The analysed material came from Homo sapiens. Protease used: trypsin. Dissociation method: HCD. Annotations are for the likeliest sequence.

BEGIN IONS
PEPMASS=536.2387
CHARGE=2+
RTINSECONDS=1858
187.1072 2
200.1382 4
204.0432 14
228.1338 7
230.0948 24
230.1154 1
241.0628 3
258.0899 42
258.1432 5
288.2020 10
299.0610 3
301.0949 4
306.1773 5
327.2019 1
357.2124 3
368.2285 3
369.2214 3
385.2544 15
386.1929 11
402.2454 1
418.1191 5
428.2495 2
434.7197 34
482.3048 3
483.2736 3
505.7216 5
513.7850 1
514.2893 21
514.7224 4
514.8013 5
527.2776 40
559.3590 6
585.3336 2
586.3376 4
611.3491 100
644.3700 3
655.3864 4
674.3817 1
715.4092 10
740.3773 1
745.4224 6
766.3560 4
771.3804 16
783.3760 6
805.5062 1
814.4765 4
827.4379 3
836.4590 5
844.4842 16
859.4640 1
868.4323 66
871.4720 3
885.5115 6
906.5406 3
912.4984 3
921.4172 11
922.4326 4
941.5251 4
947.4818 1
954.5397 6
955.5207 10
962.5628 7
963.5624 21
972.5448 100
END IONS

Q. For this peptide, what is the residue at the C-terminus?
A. R = arginine.

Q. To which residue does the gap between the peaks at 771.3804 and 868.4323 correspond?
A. Here the gap is 97.0519, a match for proline (P) with its residue mass of 97.0528.

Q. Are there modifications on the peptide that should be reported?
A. Yes, it carries carbamylation on the N-terminus, carbamidomethylation on C1 and carbamidomethylation on C3.

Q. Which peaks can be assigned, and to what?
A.
204.0432,b1
230.0948,int PC[Carbamidomethyl]-CO
258.0899,int PC[Carbamidomethyl]
288.2020,y2
301.0949,b2
306.1773,y5^2
368.2285,y3-NH3
385.2544,y3
386.1929,y6^2
434.7197,y7^2
611.3491,y5
771.3804,y6
868.4323,y7

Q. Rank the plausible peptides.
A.
1. [Carbamyl]-C[Carbamidomethyl]PC[Carbamidomethyl]PEPLR | secure

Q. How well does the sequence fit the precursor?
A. -0.8 ppm, based on a calculated m/z of 536.2391.